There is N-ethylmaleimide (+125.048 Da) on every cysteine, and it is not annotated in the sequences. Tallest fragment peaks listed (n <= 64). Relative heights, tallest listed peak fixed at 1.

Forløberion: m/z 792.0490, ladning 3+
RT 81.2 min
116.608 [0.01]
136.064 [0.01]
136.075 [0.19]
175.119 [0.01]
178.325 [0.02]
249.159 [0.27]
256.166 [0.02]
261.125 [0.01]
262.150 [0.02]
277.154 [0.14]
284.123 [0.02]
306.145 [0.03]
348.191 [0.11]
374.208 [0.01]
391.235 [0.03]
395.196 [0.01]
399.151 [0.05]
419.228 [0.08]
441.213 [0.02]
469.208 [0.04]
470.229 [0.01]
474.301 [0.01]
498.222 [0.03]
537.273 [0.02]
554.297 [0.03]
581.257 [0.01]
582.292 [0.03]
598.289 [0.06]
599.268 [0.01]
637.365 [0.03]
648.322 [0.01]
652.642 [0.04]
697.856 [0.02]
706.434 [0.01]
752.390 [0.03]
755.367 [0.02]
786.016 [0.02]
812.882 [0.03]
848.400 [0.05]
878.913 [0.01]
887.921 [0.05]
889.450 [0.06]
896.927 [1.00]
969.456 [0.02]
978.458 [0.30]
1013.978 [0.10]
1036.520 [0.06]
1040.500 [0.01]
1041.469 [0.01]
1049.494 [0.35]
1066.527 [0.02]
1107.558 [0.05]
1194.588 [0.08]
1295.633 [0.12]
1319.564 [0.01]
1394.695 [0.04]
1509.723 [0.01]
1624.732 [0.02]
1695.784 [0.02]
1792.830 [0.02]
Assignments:
136.075	Imm-Y
175.119	y1
249.159	a2
256.166	IAA internal
261.125	YP internal
262.150	y2
277.154	b2
284.123	PAD internal
306.145	AAY internal
348.191	b3
391.235	a4
399.151	PADD internal
419.228	b4
474.301	y4
498.222	PADDV internal
554.297	a5
582.292	b5
599.268	PADDVT internal
637.365	y5
648.322	y11++
697.856	y12++
752.390	y6
755.367	y13++
812.882	y14++
848.400	y15++
887.921	y16-H2O++
889.450	y7
896.927	y16++
969.456	y17-H2O++
978.458	y17++
1013.978	y18++
1036.520	y8
1049.494	y19++
1107.558	y9
1194.588	y10
1295.633	y11
1394.695	y12
1509.723	y13
1695.784	y15
1792.830	y16
Rank 1: YIAAYPADDVTSAFHDYLVSR
How sure: very strong, 99%
Modifications: none
Chemical formula: C109H156N26O34
Monoisotopic mass: 2373.1277 Da
Precursor mass error: -1.1 ppm
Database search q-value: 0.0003
Source protein: Amine oxidase domain-containing protein (FGENESH: predicted gene_8.217, A0A0K3CMU5)
Location: 363-383
Protein's organism: Rhodotorula toruloides

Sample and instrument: Species in the dataset: Yarrowia lipolytica and Rhodotorula toruloides. Conditions of this sample: strain: IFO0880; material: cells; method: label-free data-dependent acquisition, Orbitrap Fusion Lumos. Enzyme used for proteolysis: trypsin. Fragmentation type: HCD.